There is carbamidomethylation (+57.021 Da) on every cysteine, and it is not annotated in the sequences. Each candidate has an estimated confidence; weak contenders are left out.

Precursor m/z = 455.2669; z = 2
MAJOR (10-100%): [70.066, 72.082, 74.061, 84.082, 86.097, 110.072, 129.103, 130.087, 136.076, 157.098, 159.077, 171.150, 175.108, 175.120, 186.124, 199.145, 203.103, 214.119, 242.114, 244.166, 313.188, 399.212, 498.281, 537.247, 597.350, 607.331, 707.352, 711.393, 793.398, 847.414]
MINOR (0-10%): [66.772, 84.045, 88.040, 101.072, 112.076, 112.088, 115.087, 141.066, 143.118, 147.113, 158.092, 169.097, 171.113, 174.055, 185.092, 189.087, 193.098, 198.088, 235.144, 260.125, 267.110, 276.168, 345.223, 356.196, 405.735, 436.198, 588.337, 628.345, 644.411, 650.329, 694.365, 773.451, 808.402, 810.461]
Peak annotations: 72.08 immonium V | 171.15 a2 | 711.39 y6 | 110.07 immonium H | 498.28 y4 | 175.12 y1 | 199.15 b2 | 313.19 b3 | 597.35 y5 | 399.21 y3 | 186.12 internal VN-CO | 214.12 internal VN | 112.09 immonium R-NH3 | 694.37 y6-NH3 | 158.09 y1-NH3 | 810.46 y7 | 405.74 y7++
Peptide call: VVNVVSHR
Reliability: 0.99
Mods: none
Chemical formula: C39H68N14O11
Monoisotopic mass: 908.5192 Da
Precursor mass error: +0.1 ppm
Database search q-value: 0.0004
Species: Streptomyces rimosus
Neutral mass: 908.519 Da

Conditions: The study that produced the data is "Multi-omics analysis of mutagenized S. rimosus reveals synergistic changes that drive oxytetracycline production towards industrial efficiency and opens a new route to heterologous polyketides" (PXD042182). Source organism: Streptomyces rimosus subsp. rimosus. Experimental condition: material: cells. Cleaved with trypsin. The instrument used was Q Exactive HF. The peak lists were processed by MaxQuant, which moves fragments of known charge to their 1+ m/z.